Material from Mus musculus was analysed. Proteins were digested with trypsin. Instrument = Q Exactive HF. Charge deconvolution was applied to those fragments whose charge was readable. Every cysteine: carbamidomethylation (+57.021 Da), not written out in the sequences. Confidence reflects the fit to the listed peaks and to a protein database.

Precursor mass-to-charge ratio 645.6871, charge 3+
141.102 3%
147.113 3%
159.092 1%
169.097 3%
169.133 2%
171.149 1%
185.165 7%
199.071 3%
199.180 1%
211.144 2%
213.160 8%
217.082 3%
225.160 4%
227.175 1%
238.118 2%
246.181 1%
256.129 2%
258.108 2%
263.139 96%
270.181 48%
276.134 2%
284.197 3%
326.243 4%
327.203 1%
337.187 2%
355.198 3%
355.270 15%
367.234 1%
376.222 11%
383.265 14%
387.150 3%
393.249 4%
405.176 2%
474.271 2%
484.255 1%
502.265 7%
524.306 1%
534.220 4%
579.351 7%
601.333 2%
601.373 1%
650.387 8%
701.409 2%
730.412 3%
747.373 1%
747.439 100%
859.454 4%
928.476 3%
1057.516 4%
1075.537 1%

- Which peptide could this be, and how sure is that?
  VLIFQEESEIPASVFVK (99%)

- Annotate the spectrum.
  141.102 → PA-CO internal
147.113 → y1
169.097 → PA internal
185.165 → a2
199.071 → ES-H2O internal
199.180 → LI-CO internal
211.144 → IP internal
213.160 → b2
217.082 → ES internal
227.175 → LI internal
238.118 → PAS-H2O internal
246.181 → y2
256.129 → PAS internal
258.108 → QE internal
276.134 → FQ internal
326.243 → b3
355.198 → PASV internal
376.222 → y3-NH3
387.150 → QEE internal
393.249 → y3
405.176 → FQE internal
502.265 → PASVF internal
534.220 → FQEE internal
579.351 → y5
601.333 → PASVFV internal
601.373 → b5
650.387 → y6
730.412 → b6
747.439 → y7
859.454 → b7
928.476 → b8-H2O
1057.516 → b9-H2O
1075.537 → b9

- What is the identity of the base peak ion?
  The peak at m/z 747.439 is the ion y7, which here means the last 7 residues (PASVFVK), charge 1+.

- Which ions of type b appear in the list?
  b2, b3, b5, b6, b7 and b9.